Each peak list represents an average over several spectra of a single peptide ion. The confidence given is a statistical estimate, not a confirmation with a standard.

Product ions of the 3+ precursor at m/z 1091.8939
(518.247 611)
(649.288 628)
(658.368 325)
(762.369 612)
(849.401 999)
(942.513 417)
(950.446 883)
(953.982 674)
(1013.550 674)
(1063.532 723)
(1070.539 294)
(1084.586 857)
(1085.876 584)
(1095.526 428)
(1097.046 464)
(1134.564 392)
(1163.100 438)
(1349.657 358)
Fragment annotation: 518.247 = y4 | 649.288 = y5 | 762.369 = y6 | 849.401 = y7 | 950.446 = y8 | 1063.532 = y9 | 1134.564 = y10 | 1349.657 = y13 | 1095.526 = y20++ | 658.368 = b7 | 942.513 = b10 | 1013.550 = b11 | 1084.586 = b12 | 1085.876 = precursor-H2O+++
Proposed sequence: TGLISSVGNLAAPVEEWTVGGTALTSLMDVER
How sure: high
Modifications: none | Elemental formula: C142H233N37O49S | Intensity explained: 82% | Backbone bonds with an ion: 12 of 31 | Order not fixed by the main ion series: T1-V7, G8-L10, P13-V19, G20-T22, D29-R32

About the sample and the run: Biological source: Zea mays. The method of fragmentation was CID.